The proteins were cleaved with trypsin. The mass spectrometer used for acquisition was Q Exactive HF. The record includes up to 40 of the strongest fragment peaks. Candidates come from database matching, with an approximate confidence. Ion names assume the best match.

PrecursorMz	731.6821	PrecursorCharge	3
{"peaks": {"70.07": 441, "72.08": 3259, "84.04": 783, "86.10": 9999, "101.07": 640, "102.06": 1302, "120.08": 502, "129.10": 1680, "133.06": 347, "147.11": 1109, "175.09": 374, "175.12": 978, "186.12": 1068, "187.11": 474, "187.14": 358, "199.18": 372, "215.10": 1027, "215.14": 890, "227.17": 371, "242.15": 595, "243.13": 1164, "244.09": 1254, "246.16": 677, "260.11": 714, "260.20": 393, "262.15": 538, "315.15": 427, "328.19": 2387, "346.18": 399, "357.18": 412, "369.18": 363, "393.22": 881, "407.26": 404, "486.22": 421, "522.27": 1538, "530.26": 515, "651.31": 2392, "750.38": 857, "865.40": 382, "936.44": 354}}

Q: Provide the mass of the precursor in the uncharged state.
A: A neutral mass of 2192.024 Da follows from (m/z − 1.00728) × 3.

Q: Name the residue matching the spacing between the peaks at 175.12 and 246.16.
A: With a residue mass of 71.04, alanine (A) matches the gap of 71.04.

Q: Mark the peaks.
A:
175.12,y1
246.16,y2
393.22,y3
522.27,y4
651.31,y5
750.38,y6
865.40,y7
936.44,y8
186.12,b2
530.26,b5
187.11,DV-CO internal
215.10,DV internal
215.14,EL-CO internal
242.15,QL internal
243.13,EL internal
244.09,NE internal
357.18,NEL internal
486.22,NELE internal
72.08,immonium V
84.04,immonium E-H2O
86.10,immonium L/I
101.07,immonium Q
102.06,immonium E
120.08,immonium F

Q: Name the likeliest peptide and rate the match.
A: GKTNELEDQLEADVEEFAR
Confidence: near certain, 99%

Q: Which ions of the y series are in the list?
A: y1, y2, y3, y4, y5, y6, y7 and y8.

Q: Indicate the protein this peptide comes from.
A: Plasma membrane ATPase (CNAG_06400, J9VWK6), residues 505 to 523.

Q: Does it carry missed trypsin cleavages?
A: Uncut after K2; total 1.

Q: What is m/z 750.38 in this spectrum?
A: The peak at m/z 750.38 is y6: the last 6 residues (VEEFAR), charge 1+.